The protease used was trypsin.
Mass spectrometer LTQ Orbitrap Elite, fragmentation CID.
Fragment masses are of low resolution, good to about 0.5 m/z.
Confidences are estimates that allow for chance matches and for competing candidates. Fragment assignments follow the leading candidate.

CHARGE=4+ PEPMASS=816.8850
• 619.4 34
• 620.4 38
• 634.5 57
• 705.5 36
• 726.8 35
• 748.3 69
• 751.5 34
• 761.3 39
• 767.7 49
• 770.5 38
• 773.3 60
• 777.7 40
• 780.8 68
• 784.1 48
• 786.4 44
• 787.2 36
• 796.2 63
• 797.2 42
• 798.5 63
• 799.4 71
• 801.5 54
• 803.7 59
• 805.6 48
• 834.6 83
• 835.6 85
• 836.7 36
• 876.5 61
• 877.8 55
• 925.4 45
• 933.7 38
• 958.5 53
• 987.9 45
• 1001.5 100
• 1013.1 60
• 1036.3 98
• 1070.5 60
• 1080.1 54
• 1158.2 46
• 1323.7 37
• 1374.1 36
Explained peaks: y10 1036.3, y28 2+ 1323.7, y29 2+ +T 1374.1, b6 619.4, b8 +PG 773.3
Shortlist: {"MAALMTPGTGAPPAPGDFSGEGSQGLPDPSPEPK": 0.60, "DIENQYETQITQIEHEVSSSGQEVQSSAK": 0.20}
Precursor neutral mass: 3263.511 Da